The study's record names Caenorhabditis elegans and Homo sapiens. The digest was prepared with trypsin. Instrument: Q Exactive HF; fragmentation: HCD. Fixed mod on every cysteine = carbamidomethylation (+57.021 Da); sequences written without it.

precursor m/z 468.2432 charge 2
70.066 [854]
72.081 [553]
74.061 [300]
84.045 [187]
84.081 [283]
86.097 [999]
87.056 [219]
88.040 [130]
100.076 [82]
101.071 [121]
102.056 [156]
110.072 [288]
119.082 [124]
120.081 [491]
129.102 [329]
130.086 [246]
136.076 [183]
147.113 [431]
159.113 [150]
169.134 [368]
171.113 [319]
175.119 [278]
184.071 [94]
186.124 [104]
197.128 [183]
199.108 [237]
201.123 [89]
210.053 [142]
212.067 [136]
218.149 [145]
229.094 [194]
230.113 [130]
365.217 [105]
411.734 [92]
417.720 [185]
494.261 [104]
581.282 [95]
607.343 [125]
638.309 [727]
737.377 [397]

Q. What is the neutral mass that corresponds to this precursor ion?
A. With 1.00728 as the proton mass, (m/z − 1.00728) × 2 = 934.472 Da.

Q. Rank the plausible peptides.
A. TPVGFCVR [almost certain]

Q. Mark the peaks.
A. 70.066 -> Imm-P; 72.081 -> Imm-V; 74.061 -> a1; 120.081 -> Imm-F; 169.134 -> internal-PV-CO; 171.113 -> a2; 175.119 -> y1; 197.128 -> internal-PV; 199.108 -> b2; 417.720 -> y7++; 581.282 -> y4; 638.309 -> y5; 737.377 -> y6

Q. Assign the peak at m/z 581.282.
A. The signal at m/z 581.282 is annotated y4: the last 4 residues (FCVR), charge 1+.

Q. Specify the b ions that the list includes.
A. b2.